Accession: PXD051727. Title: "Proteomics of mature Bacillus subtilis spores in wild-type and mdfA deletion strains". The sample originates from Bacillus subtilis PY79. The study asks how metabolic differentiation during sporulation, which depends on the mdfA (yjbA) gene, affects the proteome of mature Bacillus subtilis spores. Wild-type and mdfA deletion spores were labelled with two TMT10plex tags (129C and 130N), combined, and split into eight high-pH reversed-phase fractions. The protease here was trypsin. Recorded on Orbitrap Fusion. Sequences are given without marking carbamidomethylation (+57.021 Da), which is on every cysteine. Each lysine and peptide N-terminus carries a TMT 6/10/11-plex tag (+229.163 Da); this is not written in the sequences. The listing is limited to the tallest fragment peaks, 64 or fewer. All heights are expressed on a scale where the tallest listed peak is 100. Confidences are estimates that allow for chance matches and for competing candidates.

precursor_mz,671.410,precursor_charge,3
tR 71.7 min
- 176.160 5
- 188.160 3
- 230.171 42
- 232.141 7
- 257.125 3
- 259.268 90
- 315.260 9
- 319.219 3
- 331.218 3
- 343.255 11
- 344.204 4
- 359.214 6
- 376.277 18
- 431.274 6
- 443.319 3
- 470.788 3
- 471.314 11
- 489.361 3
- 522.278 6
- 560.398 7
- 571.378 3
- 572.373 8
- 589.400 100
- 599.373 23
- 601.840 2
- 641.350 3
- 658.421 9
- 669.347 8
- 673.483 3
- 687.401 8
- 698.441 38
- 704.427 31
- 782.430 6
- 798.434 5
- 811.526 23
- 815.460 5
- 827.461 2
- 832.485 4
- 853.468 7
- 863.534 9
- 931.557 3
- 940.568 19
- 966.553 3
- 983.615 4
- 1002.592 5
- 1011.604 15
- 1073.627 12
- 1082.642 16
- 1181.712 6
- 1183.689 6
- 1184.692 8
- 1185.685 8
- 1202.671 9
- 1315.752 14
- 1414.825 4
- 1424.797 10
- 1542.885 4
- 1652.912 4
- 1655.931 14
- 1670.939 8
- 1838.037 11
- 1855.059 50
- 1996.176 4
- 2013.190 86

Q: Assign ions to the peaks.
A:
376.277	y1
589.400	y3
343.255	b1
471.314	b2
599.373	b3
698.441	b4
811.526	b5
940.568	b6
1011.604	b7
1082.642	b8
1181.712	b9
572.373	y3-17
315.260	a1
443.319	a2
571.378	a3
230.171	cleaved tag

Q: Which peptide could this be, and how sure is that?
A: {"LQQVIEAAVQNGRK": "highly likely"}
Probably co-isolated: EYFIAIK, charge 2, m/z 671.41; its peaks: y2 489.361, b2 522.278, y3 560.398, b3 669.347, y4 673.483, b4 782.430, b5 853.468, b6 966.553, y6 983.615